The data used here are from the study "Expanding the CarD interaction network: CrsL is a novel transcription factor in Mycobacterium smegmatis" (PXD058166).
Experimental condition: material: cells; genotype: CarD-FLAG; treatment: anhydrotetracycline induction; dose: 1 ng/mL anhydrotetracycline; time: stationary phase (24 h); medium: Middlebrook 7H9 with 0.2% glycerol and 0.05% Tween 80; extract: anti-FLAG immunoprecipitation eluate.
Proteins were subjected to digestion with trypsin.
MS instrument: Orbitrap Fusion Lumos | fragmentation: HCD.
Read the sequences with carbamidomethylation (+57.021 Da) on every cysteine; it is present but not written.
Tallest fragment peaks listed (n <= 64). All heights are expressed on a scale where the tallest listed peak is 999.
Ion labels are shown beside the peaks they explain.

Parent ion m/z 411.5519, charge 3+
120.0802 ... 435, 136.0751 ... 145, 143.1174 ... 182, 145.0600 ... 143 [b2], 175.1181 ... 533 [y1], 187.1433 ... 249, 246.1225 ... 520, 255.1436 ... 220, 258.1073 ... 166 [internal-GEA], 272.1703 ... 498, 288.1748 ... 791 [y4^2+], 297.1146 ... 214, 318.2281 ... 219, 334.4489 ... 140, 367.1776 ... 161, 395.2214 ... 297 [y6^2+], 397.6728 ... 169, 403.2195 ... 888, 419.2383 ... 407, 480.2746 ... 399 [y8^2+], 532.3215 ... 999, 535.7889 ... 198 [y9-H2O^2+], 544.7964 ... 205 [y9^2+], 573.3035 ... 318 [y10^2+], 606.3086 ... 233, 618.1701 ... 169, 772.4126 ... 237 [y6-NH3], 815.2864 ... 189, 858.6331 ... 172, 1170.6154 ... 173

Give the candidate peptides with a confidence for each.
#1 SGEAVVDMLRR	0.99

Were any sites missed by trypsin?
1, after R10.

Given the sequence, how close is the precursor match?
Calculated m/z 411.5520 implies an error of -0.4 ppm.

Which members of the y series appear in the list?
y1, y4, y6, y8, y9 and y10.